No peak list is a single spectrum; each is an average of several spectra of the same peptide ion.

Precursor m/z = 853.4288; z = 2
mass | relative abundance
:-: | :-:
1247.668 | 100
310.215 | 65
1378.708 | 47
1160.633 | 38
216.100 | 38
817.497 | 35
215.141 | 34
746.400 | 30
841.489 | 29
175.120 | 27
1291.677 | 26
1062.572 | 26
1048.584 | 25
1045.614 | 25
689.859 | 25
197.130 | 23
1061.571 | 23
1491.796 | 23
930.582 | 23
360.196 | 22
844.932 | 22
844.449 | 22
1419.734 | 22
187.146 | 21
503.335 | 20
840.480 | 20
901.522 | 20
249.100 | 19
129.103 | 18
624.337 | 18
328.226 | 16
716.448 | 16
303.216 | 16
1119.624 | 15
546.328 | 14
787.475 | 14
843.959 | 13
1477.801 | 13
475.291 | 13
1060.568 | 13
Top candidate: NTAGAGDAFNGALASGLAK
ID confidence: near certain
Modifications: none
Elemental formula: C72H116N22O26
Theoretical neutral mass: 1704.8431 Da
Share of listed intensity explained: 20%
Bonds covered: 9 of 18
Explained peaks:
129.103 → y1-H2O
216.100 → b2
475.291 → y5
546.328 → y6
787.475 → y9
901.522 → y10
1048.584 → y11
1119.624 → y12
1291.677 → y14
1419.734 → y16

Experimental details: Organism: Escherichia coli. The fragmentation method was HCD.